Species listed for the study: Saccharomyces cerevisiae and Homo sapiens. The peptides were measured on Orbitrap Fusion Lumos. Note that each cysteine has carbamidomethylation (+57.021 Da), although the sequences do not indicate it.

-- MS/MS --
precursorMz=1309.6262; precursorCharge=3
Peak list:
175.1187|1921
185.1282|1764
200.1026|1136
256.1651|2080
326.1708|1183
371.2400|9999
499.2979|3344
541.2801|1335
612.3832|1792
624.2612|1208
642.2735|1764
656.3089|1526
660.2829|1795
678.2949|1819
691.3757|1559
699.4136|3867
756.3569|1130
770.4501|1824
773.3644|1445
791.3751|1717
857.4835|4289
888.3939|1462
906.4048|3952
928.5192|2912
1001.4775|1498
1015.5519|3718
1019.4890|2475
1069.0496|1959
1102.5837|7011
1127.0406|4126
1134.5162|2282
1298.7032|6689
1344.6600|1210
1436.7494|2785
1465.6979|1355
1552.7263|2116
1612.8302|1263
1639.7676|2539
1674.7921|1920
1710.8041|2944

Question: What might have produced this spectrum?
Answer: SSSESSLLDIDPIMAQPTASSVASSS[Phospho]PVSSASASLQPVR
How sure: 95%

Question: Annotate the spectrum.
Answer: 175.1187 -> y(1); 200.1026 -> internal AQ; 326.1708 -> internal IDP; 371.2400 -> y(3); 499.2979 -> y(4); 541.2801 -> internal PIMAQ; 612.3832 -> y(5); 660.2829 -> b(7)-H2O; 678.2949 -> b(7); 699.4136 -> y(6); 770.4501 -> y(7); 773.3644 -> b(8)-H2O; 791.3751 -> b(8); 857.4835 -> y(8); 888.3939 -> b(9)-H2O; 906.4048 -> b(9); 928.5192 -> y(9); 1001.4775 -> b(10)-H2O; 1015.5519 -> y(10); 1019.4890 -> b(10); 1102.5837 -> y(11); 1127.0406 -> y(23)^2; 1134.5162 -> b(11); 1298.7032 -> y(13); 1344.6600 -> b(13); 1465.6979 -> y(14); 1552.7263 -> y(15); 1612.8302 -> y(17)-H3PO4; 1639.7676 -> y(16); 1674.7921 -> b(16); 1710.8041 -> y(17)